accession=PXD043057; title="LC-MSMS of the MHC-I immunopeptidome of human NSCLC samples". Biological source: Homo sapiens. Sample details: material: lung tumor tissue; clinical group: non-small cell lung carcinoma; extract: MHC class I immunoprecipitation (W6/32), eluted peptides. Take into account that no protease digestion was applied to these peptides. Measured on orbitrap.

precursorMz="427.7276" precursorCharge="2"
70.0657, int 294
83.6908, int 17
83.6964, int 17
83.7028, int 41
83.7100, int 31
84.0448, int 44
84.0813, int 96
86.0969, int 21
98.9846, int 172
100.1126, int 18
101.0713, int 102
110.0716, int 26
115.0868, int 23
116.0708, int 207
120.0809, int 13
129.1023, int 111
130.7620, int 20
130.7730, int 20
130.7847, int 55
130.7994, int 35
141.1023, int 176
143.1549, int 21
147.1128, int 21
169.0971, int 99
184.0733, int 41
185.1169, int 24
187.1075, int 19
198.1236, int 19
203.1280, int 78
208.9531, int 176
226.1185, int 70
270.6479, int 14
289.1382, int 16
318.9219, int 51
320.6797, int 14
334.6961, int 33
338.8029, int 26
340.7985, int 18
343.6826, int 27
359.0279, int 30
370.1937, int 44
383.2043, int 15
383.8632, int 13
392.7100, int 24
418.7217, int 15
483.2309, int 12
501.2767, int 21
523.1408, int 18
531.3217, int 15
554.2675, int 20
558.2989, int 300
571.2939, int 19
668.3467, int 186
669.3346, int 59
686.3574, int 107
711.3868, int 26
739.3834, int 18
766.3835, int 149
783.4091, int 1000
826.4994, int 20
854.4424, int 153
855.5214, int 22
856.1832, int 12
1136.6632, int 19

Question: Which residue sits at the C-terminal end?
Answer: The residue is proline (P).

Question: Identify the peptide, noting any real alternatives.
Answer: APQGSRAAP
Confidence in the match: very high, 99%
Competing matches: none close

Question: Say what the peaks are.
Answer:
ion	m/z
immonium P	70.0657
immonium Q-NH3	84.0448
immonium Q	101.0713
y1	116.0708
a2	141.1023
b2	169.0971
y2	187.1075
internal PQ-CO	198.1236
internal PQ	226.1185
y6-H2O++	270.6479
y7++	343.6826
b8++	370.1937
y8-H2O++	383.2043
precursor-H2O++	418.7217
y5	501.2767
y6	558.2989
b7	668.3467
y7-NH3	669.3346
y7	686.3574
a8	711.3868
b8	739.3834
y8-NH3	766.3835
y8	783.4091
precursor	854.4424